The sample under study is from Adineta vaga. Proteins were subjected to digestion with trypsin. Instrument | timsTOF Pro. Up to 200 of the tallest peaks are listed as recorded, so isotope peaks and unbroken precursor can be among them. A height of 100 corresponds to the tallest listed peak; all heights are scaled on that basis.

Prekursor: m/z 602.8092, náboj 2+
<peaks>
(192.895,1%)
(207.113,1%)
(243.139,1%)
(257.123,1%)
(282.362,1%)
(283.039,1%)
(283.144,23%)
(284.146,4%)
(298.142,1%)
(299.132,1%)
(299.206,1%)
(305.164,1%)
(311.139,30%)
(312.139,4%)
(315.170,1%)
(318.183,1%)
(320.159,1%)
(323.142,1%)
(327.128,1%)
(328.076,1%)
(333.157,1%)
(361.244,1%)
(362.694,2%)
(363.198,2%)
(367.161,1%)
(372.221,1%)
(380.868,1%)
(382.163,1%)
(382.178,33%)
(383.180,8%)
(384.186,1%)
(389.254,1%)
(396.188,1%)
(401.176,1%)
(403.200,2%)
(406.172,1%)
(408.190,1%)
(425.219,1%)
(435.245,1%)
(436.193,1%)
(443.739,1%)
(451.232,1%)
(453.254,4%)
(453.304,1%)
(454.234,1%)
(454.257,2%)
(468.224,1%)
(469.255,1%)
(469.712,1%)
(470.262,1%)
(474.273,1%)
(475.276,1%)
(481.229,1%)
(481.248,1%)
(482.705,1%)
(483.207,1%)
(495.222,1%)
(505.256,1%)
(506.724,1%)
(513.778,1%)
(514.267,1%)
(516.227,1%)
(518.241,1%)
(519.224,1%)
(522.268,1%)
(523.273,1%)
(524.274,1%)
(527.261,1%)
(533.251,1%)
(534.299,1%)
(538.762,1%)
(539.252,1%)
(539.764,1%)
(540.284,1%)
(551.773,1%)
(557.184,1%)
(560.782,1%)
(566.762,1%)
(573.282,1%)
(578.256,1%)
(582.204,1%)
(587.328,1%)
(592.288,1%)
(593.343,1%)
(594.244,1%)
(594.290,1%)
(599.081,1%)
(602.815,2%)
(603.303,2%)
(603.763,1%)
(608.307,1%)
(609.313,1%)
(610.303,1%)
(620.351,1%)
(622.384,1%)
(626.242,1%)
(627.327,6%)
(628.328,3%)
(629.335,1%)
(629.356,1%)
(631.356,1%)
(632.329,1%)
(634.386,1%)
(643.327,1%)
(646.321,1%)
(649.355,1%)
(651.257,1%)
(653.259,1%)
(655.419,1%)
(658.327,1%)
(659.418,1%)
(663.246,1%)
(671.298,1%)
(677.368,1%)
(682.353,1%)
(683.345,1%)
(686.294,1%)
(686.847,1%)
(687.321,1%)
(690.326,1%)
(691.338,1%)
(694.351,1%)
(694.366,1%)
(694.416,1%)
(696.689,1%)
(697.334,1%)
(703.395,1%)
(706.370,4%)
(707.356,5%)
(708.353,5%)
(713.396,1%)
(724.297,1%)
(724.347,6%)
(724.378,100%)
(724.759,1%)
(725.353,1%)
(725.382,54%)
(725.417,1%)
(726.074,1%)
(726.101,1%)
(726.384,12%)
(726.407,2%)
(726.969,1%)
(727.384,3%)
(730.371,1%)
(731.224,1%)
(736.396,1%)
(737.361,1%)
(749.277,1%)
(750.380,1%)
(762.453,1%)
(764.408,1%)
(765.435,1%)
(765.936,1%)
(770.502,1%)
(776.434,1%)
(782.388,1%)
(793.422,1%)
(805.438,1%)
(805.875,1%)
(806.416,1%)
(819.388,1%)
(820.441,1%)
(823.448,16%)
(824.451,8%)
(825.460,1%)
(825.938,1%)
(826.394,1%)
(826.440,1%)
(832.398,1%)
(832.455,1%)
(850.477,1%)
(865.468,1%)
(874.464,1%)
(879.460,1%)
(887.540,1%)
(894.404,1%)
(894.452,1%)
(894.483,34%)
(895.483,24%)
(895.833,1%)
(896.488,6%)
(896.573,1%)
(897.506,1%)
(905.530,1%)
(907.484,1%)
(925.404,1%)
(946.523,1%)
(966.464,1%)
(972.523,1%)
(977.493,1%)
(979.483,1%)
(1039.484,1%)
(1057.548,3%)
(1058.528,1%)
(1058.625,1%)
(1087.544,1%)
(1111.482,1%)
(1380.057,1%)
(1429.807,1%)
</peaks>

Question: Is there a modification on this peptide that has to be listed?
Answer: The answer is no.

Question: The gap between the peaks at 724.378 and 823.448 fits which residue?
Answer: With a residue mass of 99.068, valine (V) matches the gap of 99.070.

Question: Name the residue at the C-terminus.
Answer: Arginine (R)

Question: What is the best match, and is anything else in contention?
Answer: FYAVPSAFFR (0.99)

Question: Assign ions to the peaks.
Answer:
283.144 → a2+
284.146 → a2+ isotope
305.164 → y2-NH3+
311.139 → b2+
312.139 → b2+ isotope
362.694 → y6++
363.198 → y6++ isotope
382.178 → b3+
383.180 → b3+ isotope
384.186 → b3+ 2nd isotope
403.200 → int. PSAF
453.254 → a4+
454.257 → a4+ isotope
469.255 → y3+
470.262 → y3+ isotope
481.248 → b4+
602.815 → precursor++
610.303 → y5-NH3+
627.327 → y5+
628.328 → y5+ isotope
629.335 → y5+ 2nd isotope
706.370 → y6-H2O+
707.356 → y6-NH3+
724.378 → y6+
725.382 → y6+ isotope
805.438 → y7-H2O+
806.416 → y7-NH3+
823.448 → y7+
824.451 → y7+ isotope
825.460 → y7+ 2nd isotope
894.483 → y8+
895.483 → y8+ isotope
896.488 → y8+ 2nd isotope
1057.548 → y9+